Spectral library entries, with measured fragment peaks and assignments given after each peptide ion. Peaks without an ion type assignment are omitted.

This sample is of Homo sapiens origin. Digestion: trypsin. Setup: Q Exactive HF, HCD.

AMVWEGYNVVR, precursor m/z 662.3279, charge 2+
136.076 (2) "imm. Y"
159.091 (23) "imm. W"
175.090 (45) "a2"
175.119 (11) "y1"
203.085 (51) "b2"
203.121 (3) "internal-MV-CO"
231.116 (1) "internal-MV"
257.158 (2) "y2-NH3"
258.160 (9) "internal-VW-CO"
274.187 (5) "y2"
286.155 (11) "internal-VW"
288.135 (2) "internal-WE-CO"
302.153 (13) "b3"
316.129 (6) "internal-WE"
335.135 (2) "internal-GYN"
373.148 (1) "internal-WEG"
373.255 (3) "y3"
415.198 (3) "internal-VWE"
434.202 (3) "internal-GYNV"
460.240 (1) "a4"
464.178 (2) "internal-EGYN"
470.272 (2) "y4-NH3"
487.299 (7) "y4"
488.233 (6) "b4"
503.243 (7) "y8-NH3²⁺"
511.759 (2) "y8²⁺"
617.280 (3) "b5"
650.361 (9) "y5"
690.356 (1) "y6-NH3"
707.383 (80) "y6"
818.416 (7) "y7-H2O"
836.425 (81) "y7"
1004.502 (1) "y8-H2O"
1005.484 (4) "y8-NH3"
1022.504 (100) "y8"
1121.572 (26) "y9"
Assignment confidence: 99%

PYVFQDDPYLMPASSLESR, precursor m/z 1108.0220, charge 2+
120.080 (4) "imm. F"
136.076 (7) "imm. Y"
175.119 (6) "y1"
233.128 (40) "a2"
261.123 (66) "b2"
262.151 (12) "y2"
276.135 (8) "internal-FQ"
359.117 (6) "internal-QDD"
360.192 (43) "b3"
374.208 (7) "internal-PYL"
479.262 (7) "a4"
506.189 (12) "internal-FQDD"
507.259 (11) "b4"
635.313 (7) "b5"
678.342 (5) "y6"
750.347 (6) "b6"
829.417 (11) "y8-NH3"
846.430 (87) "y8"
865.367 (14) "b7"
977.472 (32) "y9"
1090.551 (16) "y10"
1253.625 (8) "y11"
1350.669 (100) "y12"
1465.691 (22) "y13"
1580.711 (22) "y14"
1708.781 (16) "y15"
1855.841 (19) "y16"
Assignment confidence: 99%

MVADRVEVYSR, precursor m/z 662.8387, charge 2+
112.087 (11) "imm. R-NH3"
136.076 (38) "imm. Y"
158.092 (11) "y1-NH3"
175.119 (69) "y1"
203.121 (64) "a2"
231.117 (26) "b2"
245.124 (18) "y2-NH3"
262.151 (14) "y2"
327.168 (15) "y5²⁺"
408.188 (12) "y3-NH3"
425.215 (15) "y3"
446.243 (9) "y7-NH3²⁺"
454.752 (100) "y7²⁺"
524.287 (25) "y4"
573.286 (12) "b5"
653.331 (27) "y5"
653.835 (36) "prec-H2O²⁺"
654.328 (81) "prec-NH3²⁺"
752.404 (26) "y6"
801.395 (34) "b7"
900.464 (26) "b8"
1006.486 (17) "y8-NH3"
1063.521 (21) "b9"
1077.535 (42) "y9-NH3"
1122.572 (9) "a10"
1150.568 (13) "b10"
Assignment confidence: 99%

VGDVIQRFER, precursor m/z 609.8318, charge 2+
112.087 (1) "imm. R-NH3"
129.102 (2) "a2"
157.097 (4) "b2"
158.092 (2) "y1-NH3"
175.119 (35) "y1"
185.165 (2) "internal-VI-CO"
213.160 (2) "internal-VI"
272.124 (26) "b3"
304.163 (3) "y2"
343.198 (14) "a4"
368.199 (2) "y5²⁺"
371.193 (9) "b4"
385.209 (3) "internal-GDVI"
416.228 (2) "y6-NH3²⁺"
424.741 (4) "y6²⁺"
451.230 (8) "y3"
456.282 (3) "a5"
465.763 (2) "y7-NH3²⁺"
474.275 (100) "y7²⁺"
484.275 (3) "b5"
523.277 (4) "y8-NH3²⁺"
531.788 (9) "y8²⁺"
551.788 (1) "y9-NH3²⁺"
560.299 (7) "y9²⁺"
590.304 (7) "y4-NH3"
600.829 (7) "prec-H2O²⁺"
601.322 (23) "prec-NH3²⁺"
607.327 (1) "y4"
612.338 (1) "b6"
718.363 (24) "y5-NH3"
735.388 (2) "y5"
768.435 (6) "b7"
831.446 (23) "y6-NH3"
848.474 (2) "y6"
887.511 (2) "a8"
915.501 (3) "b8"
930.514 (7) "y7-NH3"
1016.552 (9) "a9"
1044.545 (28) "b9"
1102.561 (19) "y9-NH3"
1119.590 (1) "y9"
Assignment confidence: 99%